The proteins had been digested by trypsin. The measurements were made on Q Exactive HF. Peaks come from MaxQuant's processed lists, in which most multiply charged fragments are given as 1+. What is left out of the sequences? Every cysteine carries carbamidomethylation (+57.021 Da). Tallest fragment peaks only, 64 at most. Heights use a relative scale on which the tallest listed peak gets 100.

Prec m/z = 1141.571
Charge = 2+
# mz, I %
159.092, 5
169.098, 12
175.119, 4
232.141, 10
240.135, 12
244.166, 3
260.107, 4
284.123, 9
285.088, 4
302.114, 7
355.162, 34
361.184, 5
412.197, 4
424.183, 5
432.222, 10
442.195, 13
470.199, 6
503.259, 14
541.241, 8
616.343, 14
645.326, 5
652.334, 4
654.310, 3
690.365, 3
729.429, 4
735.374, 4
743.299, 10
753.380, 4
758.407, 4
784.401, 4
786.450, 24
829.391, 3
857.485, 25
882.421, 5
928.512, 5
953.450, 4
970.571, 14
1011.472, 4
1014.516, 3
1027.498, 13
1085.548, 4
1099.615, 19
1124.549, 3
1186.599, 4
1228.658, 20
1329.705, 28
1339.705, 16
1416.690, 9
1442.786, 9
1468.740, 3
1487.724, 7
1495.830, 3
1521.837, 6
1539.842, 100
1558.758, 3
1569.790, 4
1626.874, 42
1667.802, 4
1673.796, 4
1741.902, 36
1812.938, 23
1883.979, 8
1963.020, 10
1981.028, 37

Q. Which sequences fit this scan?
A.
1. WDPAADSPLTEELAGLLAAEGR, probability 99%

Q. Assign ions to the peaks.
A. 175.119: y1, 232.141: y2, 361.184: y3, 432.222: y4, 503.259: y5, 616.343: y6, 729.429: y7, 786.450: y8, 857.485: y9, 970.571: y10, 1099.615: y11, 1228.658: y12, 1329.705: y13, 1442.786: y14, 1539.842: y15, 1626.874: y16, 1741.902: y17, 1812.938: y18, 1883.979: y19, 1981.028: y20, 302.114: b2, 541.241: b5, 743.299: b7, 1521.837: y15-H2O, 1963.020: y20-H2O, 169.098: PA internal, 240.135: PAA internal, 284.123: DPA internal, 355.162: DPAA internal, 442.195: PAADS internal, 159.092: imm W

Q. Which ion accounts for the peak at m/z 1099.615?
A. The signal at m/z 1099.615 corresponds to y11, namely the last 11 residues (ELAGLLAAEGR), charge 1+.